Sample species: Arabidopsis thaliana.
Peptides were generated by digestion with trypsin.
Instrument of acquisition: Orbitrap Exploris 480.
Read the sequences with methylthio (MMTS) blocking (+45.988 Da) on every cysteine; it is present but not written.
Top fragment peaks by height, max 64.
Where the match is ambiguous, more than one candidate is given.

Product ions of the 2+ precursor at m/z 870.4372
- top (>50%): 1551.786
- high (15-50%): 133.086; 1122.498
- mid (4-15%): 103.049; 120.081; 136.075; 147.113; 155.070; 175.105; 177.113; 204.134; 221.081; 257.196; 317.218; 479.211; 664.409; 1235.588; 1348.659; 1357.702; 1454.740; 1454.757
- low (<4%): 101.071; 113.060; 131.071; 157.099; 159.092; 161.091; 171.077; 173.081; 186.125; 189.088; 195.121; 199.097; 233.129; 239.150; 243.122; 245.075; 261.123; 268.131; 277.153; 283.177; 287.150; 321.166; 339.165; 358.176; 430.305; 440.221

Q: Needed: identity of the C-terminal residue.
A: K, lysine.

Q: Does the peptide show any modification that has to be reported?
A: Modifications to report: none.

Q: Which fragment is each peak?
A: y1 +K = 147.113; y2 +G = 204.134; y3 +L = 317.218; y4 +I = 430.305; y6 +SF = 664.409; y13 = 1357.702; y14 +P = 1454.740; y15 +P = 1551.786; b2 +TS = 189.088; y2-H2O = 186.125; b2-H2O = 171.077; b3-H2O = 268.131; a2 = 161.091; int(GV) = 157.099; int(PY-CO) = 233.129; int(PY) = 261.123; int(PPY) = 358.176; immonium F = 120.081; immonium Y = 136.075

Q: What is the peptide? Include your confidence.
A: TSPPYGMDAGVSFILGK (almost certain)

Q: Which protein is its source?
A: Jacalin-related lectin 20 (JAL20, O80998), residues 405 to 421 (other genes whose proteins hold it: 3).

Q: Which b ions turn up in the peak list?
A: b2.